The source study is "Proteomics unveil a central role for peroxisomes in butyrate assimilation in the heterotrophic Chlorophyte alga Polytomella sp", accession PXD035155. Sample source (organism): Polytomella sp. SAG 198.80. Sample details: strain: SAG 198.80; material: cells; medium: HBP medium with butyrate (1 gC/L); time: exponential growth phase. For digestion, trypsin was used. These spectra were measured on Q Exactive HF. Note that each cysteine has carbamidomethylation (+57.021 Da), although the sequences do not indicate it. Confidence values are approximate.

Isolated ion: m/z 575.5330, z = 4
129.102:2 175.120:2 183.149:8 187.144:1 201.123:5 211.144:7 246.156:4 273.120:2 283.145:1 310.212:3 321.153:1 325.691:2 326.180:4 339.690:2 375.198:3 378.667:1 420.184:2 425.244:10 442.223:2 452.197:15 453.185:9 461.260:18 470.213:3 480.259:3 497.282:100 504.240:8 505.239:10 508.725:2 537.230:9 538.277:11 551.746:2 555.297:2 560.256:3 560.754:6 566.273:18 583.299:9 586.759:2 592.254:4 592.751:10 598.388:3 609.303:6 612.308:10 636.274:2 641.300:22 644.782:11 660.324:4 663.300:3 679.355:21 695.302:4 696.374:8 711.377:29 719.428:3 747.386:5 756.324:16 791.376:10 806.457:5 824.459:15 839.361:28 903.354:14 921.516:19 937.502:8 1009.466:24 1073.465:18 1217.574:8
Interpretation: QFGHIILTTSQGIM(+15.99)DHEEAR, confident, 99%
Monoisotopic mass: 2298.1063 Da; Intensity explained: 64%; From protein: 30S ribosomal protein S8, chloroplastic (PPAR00522_LOCUS7268, A0A7S0YBE7); Protein positions: 98-117; Observed mass: 2298.103 Da; Order not fixed by the main ion series: Q1-H4, L7-T8, S10-Q11
Assigned peaks: 175.120 is y1; 246.156 is y2; 273.120 is int(SQG); 283.145 is b5-H2O^2+; 321.153 is y5^2+; 339.690 is b6-H2O^2+; 375.198 is y3; 378.667 is y6^2+; 452.197 is b4-H2O; 453.185 is b4-NH3; 470.213 is b4; 497.282 is b9-H2O^2+; 504.240 is y4; 505.239 is y9-CH4SO^2+; 508.725 is y8^2+; 537.230 is y9^2+; 566.273 is b5-NH3; 583.299 is b5; 592.254 is y10-H2O^2+; 592.751 is y10-NH3^2+; 636.274 is y11-NH3^2+; 641.300 is y5; 644.782 is y11^2+; 679.355 is b6-NH3; 695.302 is y12^2+; 696.374 is b6; 756.324 is y6; 839.361 is y7-CH4SO; 903.354 is y7; 1009.466 is y9-CH4SO; 1073.465 is y9